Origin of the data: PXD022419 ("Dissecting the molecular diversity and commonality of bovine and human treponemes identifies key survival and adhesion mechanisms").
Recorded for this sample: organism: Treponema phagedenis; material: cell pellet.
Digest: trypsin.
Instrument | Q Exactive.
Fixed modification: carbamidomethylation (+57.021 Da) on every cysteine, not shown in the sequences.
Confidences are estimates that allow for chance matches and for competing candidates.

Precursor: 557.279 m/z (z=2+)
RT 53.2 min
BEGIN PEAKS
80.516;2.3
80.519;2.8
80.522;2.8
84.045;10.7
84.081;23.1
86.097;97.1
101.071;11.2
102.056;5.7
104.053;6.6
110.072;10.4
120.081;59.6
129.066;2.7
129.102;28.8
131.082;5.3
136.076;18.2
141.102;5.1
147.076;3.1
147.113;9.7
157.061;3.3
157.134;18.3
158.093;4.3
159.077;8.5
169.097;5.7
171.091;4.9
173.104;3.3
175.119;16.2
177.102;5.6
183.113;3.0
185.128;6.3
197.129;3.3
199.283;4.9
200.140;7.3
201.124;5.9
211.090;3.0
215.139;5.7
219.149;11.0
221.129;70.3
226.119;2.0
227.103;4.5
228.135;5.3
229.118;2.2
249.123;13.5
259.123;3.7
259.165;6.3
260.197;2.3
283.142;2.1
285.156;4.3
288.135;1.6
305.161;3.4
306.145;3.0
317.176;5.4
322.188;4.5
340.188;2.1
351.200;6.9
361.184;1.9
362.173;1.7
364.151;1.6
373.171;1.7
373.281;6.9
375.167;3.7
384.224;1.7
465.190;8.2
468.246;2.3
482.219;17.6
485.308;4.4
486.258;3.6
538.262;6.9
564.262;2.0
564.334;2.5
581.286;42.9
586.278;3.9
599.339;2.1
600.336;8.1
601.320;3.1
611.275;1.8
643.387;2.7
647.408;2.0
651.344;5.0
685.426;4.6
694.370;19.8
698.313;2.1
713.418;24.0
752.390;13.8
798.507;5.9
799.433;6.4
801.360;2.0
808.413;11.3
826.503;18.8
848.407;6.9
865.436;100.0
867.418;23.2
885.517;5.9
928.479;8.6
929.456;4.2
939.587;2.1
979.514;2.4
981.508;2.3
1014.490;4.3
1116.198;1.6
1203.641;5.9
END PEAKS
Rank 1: TFGNIVCFR
Conf.: almost certain
Elemental formula: C50H76N14O13S | Intensity explained: 51% | Residues the ladder does not order: T1-F2
What each peak is: 865.436 -> y7 | 86.097 -> imm. L/I | 221.129 -> a2 | 120.081 -> imm. F | 581.286 -> y4 | 694.370 -> y5 | 482.219 -> y3 | 175.119 -> y1 | 249.123 -> b2 | 808.413 -> y6 | 465.190 -> y3-NH3 | 200.140 -> int(NI-CO) | 848.407 -> y7-NH3 | 228.135 -> int(NI) | 322.188 -> y2 | 158.093 -> y1-NH3 | 285.156 -> int(GNI) | 305.161 -> y2-NH3 | 306.145 -> b3 | 564.262 -> y4-NH3 | 384.224 -> int(GNIV) | 288.135 -> b3-H2O